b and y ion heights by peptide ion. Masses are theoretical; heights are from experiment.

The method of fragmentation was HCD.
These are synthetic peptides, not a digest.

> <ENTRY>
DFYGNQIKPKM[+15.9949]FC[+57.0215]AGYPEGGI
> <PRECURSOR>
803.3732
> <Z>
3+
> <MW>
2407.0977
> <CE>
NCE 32
132.102(67) [y1+], 189.123(43) [y2+],
246.145(19) [y3+], 263.103(42) [b2+],
375.187(6) [y4+], 426.166(11) [b3+],
472.240(100) [y5+], 483.187(9) [b4+],
532.264(9) [b9++], 597.230(9) [b5+],
635.304(5) [y6+], 725.289(19) [b6+],
763.362(2) [y8+], 838.373(14) [b7+],
887.408(5) [b15++], 968.940(4) [b16++]

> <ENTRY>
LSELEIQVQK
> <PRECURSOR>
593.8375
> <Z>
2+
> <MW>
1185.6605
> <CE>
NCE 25
147.113(36) [y1+], 201.123(66) [b2+],
275.171(23) [y2+], 330.166(61) [b3+],
374.240(34) [y3+], 443.250(25) [b4+],
493.779(17) [y8++], 502.298(55) [y4+],
537.295(18) [y9++], 572.293(34) [b5+],
615.382(69) [y5+], 685.377(12) [b6+],
744.425(100) [y6+], 813.435(8) [b7+],
857.509(67) [y7+], 912.504(8) [b8+],
986.552(59) [y8+], 1040.562(7) [b9+],
1073.584(51) [y9+]

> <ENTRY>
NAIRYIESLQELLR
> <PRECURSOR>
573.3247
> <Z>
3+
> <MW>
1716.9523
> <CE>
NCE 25
175.119(12) [y1+], 186.087(17) [b2+],
265.668(1) [y4++], 288.203(13) [y2+],
299.171(6) [b3+], 309.672(4) [b5++],
329.698(13) [y5++], 366.214(4) [b6++],
386.240(9) [y6++], 401.287(21) [y3+],
429.756(5) [y7++], 430.735(12) [b7++],
455.272(3) [b4+], 474.251(16) [b8++],
494.277(1) [y8++], 530.330(63) [y4+],
530.793(3) [b9++], 594.822(5) [b10++],
618.336(11) [b5+], 658.388(100) [y5+],
659.344(4) [b11++], 710.401(16) [y11++],
715.886(1) [b12++], 731.420(14) [b6+],
766.943(56) [y12++], 771.472(9) [y6+],
772.428(15) [b13++], 802.462(14) [y13++],
858.504(26) [y7+], 860.462(21) [b7+],
947.495(35) [b8+], 987.547(14) [y8+],
1060.579(18) [b9+], 1317.680(1) [b11+]

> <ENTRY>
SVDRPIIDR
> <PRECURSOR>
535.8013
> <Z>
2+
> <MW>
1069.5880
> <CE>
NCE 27
175.119(100) [y1+], 187.108(11) [b2+],
290.146(3) [y2+], 302.135(3) [b3+],
307.187(3) [y5++], 385.238(80) [y6++],
403.230(2) [y3+], 442.751(5) [y7++],
458.236(20) [b4+], 516.314(2) [y4+],
613.367(44) [y5+], 668.373(9) [b6+],
781.457(14) [b7+], 896.484(97) [b8+]

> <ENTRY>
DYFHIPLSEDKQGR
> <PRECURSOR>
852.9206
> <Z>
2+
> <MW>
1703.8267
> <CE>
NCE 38
175.119(7) [y1+], 232.140(3) [y2+],
279.098(10) [b2+], 360.199(2) [y3+],
426.166(3) [b3+], 488.294(28) [y4+],
563.225(36) [b4+], 603.321(6) [y5+],
676.309(2) [b5+], 819.396(4) [y7+],
932.480(3) [y8+], 1029.532(100) [y9+],
1142.616(13) [y10+], 1279.675(3) [y11+],
1345.642(2) [b11+]